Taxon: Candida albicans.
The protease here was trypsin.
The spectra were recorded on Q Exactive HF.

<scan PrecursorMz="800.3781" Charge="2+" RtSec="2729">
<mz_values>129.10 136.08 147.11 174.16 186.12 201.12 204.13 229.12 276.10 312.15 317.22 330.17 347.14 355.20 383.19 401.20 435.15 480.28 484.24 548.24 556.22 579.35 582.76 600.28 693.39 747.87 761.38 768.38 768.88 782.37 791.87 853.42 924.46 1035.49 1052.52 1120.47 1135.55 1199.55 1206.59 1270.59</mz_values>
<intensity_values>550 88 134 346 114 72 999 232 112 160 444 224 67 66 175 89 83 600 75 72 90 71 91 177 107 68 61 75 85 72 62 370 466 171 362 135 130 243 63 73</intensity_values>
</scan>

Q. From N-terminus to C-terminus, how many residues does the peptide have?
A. Residues: 14.

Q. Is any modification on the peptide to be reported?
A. Yes, the following: oxidation on M5 and carbamidomethylation on C8.

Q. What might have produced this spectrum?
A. LDTAM[Oxidation]QAC[Carbamidomethyl]NVYIGK
Match probability: 99%

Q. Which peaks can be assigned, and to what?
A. [(129.10, "y1-H2O"), (136.08, "imm Y"), (147.11, "y1"), (186.12, "y2-H2O"), (201.12, "a2"), (204.13, "y2"), (229.12, "b2"), (276.10, "internal-M[Oxidation]Q"), (312.15, "b3-H2O"), (317.22, "y3"), (330.17, "b3"), (347.14, "internal-AM[Oxidation]Q"), (383.19, "b4-H2O"), (401.20, "b4"), (435.15, "internal-DTAM[Oxidation]"), (480.28, "y4"), (484.24, "b5-CH4SO"), (548.24, "b5"), (579.35, "y5"), (600.28, "y10++"), (693.39, "y6"), (768.38, "prec-CH4SO++"), (768.88, "prec-CH4SO++ 13C"), (853.42, "y7"), (924.46, "y8"), (1035.49, "y9-NH3"), (1052.52, "y9"), (1120.47, "b10"), (1135.55, "y10-CH4SO"), (1199.55, "y10"), (1206.59, "y11-CH4SO"), (1270.59, "y11")]

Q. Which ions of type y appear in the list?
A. y1, y2, y3, y4, y5, y6, y7, y8, y9, y10 and y11.

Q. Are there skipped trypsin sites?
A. Zero missed sites.